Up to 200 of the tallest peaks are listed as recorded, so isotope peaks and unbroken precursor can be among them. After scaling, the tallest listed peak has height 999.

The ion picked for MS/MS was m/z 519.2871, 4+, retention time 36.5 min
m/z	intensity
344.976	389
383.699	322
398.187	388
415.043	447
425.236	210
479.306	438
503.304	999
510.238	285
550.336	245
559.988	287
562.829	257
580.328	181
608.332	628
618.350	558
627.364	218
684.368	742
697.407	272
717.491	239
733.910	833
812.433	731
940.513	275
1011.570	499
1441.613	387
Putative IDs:
#1 M[Oxidation]IHPIVDQLAKDFAGKFK | 99%
Mods: oxidation on M1
Elemental formula: C96H152N24O25S
Calculated monoisotopic mass: 2073.1081 Da
Precursor error: +5.4 ppm
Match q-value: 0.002
Observed mass: 2073.119 Da
Fragment matches:
398.187 b3
479.306 y4
550.336 y5
562.829 y10²⁺
580.328 a5
608.332 b5
618.350 y11-NH3²⁺
684.368 y12²⁺
697.407 y6
733.910 y13²⁺
812.433 y7
940.513 y8
1011.570 y9

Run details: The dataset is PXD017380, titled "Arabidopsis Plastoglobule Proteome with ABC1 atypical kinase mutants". The analysed material came from Arabidopsis thaliana. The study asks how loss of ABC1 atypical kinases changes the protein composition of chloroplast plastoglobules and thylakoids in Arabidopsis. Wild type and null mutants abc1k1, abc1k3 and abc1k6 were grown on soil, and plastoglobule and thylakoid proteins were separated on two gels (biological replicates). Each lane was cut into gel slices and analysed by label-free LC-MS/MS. Enzyme used for proteolysis: trypsin. Source instrument: Q Exactive.